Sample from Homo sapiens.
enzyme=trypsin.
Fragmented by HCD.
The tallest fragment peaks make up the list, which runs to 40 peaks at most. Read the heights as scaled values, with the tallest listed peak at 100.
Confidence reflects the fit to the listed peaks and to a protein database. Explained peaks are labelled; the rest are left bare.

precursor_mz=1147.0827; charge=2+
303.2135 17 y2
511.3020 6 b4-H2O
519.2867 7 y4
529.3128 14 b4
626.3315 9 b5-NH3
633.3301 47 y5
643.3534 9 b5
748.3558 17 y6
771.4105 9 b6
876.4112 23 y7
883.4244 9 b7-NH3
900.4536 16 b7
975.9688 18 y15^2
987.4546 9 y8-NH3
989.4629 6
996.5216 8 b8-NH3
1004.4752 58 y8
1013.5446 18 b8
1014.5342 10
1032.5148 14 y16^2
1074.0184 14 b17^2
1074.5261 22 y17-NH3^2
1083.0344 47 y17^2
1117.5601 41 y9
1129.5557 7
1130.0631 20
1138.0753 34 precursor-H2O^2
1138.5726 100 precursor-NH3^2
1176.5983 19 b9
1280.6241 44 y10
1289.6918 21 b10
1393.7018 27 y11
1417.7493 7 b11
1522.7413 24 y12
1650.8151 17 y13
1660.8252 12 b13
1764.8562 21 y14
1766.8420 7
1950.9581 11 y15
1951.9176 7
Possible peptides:
- KTLWNQELYIQQDNSERK: 99%
PTMs: none; Formula: C100H157N29O33; Theoretical neutral mass: 2292.1499 Da; Mass error: +0.4 ppm; Backbone bonds with an ion: 16 of 17; Protein: G-patch domain and KOW motifs-containing protein (GPKOW, Q92917); Species: Homo sapiens; Measured neutral mass: 2292.151 Da; Residues whose order the peaks leave open: S15-E16